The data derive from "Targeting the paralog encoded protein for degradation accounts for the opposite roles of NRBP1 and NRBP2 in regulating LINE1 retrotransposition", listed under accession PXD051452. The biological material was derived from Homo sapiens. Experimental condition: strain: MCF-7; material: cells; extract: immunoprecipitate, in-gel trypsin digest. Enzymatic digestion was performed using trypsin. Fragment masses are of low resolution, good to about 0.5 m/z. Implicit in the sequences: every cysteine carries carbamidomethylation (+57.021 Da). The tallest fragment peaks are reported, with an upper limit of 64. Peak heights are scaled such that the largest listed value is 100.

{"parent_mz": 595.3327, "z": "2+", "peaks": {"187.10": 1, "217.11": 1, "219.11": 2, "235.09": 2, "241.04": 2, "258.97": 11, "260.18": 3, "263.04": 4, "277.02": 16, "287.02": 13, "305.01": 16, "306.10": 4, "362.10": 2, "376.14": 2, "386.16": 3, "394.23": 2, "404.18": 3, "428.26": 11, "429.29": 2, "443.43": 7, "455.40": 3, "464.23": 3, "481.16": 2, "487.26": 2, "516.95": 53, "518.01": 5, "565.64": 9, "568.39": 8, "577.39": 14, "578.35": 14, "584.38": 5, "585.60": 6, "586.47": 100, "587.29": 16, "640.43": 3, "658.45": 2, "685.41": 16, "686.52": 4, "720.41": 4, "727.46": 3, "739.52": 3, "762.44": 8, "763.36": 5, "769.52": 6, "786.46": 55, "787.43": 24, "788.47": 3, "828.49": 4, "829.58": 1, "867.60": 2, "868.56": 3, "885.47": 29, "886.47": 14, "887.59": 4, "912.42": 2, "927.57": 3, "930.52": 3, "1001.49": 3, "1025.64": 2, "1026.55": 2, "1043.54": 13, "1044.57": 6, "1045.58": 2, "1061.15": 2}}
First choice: (+42.01)-DFVTTRPALK 0.80
Neutral mass: 1188.651 Da
Explained peaks:
- y2, 260.18
- y4, 428.26
- y5, 584.38
- y6, 685.41
- y7, 786.46
- y8, 885.47
- y8++, 443.43
- y9++, 516.95
- b2, 305.01
- b3, 404.18
- b6, 762.44
- b8, 930.52
- b9, 1043.54
- y7-NH3, 769.52
- y8-NH3, 868.56
- b2-H2O, 287.02
- b3-H2O, 386.16
- b4-H2O, 487.26
- b8-H2O, 912.42
- b9-NH3, 1026.55
- a2, 277.02
- a3, 376.14
- a5, 578.35
- p-H2O++, 586.47
- y4 13C, 429.29
- y6 13C, 686.52
- b6 13C, 763.36
- y7 13C, 787.43
- y8 13C, 886.47
- b9 13C, 1044.57